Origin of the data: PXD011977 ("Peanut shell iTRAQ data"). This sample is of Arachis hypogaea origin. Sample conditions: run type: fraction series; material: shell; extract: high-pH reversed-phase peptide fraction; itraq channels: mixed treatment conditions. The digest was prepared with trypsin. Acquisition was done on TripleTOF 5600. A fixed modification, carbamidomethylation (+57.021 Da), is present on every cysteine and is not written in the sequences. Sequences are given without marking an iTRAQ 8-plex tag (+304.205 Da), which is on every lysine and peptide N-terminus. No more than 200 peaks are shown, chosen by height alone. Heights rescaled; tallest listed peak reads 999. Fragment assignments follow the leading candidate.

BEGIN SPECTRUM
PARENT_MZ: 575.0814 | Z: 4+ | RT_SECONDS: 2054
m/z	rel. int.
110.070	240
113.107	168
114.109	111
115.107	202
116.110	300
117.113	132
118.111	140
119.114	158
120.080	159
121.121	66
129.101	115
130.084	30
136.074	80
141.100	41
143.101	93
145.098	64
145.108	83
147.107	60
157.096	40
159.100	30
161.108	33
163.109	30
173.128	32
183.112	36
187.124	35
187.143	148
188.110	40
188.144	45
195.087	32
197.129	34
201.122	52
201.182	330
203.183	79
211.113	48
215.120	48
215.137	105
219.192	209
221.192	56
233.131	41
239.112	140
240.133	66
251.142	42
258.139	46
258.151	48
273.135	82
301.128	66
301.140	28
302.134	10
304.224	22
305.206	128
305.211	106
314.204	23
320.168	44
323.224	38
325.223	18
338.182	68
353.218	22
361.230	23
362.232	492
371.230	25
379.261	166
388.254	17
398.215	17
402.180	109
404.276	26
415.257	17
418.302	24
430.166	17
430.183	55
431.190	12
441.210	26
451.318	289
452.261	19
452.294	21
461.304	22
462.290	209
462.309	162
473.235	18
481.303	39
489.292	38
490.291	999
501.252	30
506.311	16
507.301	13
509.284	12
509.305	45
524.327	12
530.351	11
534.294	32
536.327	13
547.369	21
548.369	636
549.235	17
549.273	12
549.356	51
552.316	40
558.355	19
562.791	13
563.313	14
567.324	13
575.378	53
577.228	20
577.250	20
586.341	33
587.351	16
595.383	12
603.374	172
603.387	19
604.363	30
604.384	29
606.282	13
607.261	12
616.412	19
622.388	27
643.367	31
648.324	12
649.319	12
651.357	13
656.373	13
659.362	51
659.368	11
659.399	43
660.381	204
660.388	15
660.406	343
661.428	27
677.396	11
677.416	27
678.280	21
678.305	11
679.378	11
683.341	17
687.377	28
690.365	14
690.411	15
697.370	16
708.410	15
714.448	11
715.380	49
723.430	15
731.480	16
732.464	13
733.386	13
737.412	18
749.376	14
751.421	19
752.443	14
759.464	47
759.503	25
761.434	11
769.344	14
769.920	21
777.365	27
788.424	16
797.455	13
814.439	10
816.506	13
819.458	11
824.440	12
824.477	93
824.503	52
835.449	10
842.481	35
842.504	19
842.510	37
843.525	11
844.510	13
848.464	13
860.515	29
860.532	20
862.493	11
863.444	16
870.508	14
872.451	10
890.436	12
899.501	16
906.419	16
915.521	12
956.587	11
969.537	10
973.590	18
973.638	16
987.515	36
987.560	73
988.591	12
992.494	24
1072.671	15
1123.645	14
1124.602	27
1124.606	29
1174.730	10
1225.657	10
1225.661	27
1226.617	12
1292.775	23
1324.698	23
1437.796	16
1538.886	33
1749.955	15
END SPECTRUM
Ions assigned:
ion	m/z
y1 +K	451.318
y2 +P	548.369
y3 +E	677.416
y4 +F	824.477
y5 +Y	987.560
y6 +H	1124.606
y7 +T	1225.661
y8 +V	1324.698
y9 +L	1437.796
y10(2+) +T	769.920
y11(2+) +V	819.458
b1 +G	362.232
b2 +Q	490.291
b3 +I	603.374
b4 +G	660.406
b5 +V	759.464
b6 +T	860.515
b7 +L	973.590
b8 +V	1072.671
b11(2+) +THY	737.412
b13 +FE	1749.955
y3-18	659.399
y3-17	660.381
y5-18	969.537
b3-17	586.341
b4-17	643.367
b6-18	842.510
b7-17	956.587
b10-18	1292.775
a2	462.290
internal GV-28	129.101
internal GV	157.096
internal VT-28	173.128
internal VT-18	183.112
internal TL-28	187.143
internal TL-18	197.129
internal VT	201.122
internal TL	215.137
internal TH	239.112
internal HY-28	273.135
internal HY	301.128
internal VTH	338.182
internal IGVT	371.230
internal THY	402.180
internal TLVT	415.257
immonium H	110.070
immonium Y	136.074
intact tag	305.211
reporter ion	113.107
reporter ion	114.109
reporter ion	115.107
reporter ion	116.110
reporter ion	117.113
reporter ion	118.111
reporter ion	119.114
reporter ion	121.121
internal TL-28 isotope	188.144
internal HY isotope	302.134
Proposed peptide: GQIGVTLVTHYFEPK
Certainty: 99%
Lower-ranked matches: none in contention
Molecular formula: C93[13C]14H169N25[15N]2O28; Intensity explained: 60%; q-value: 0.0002; Order not fixed by the main ion series: none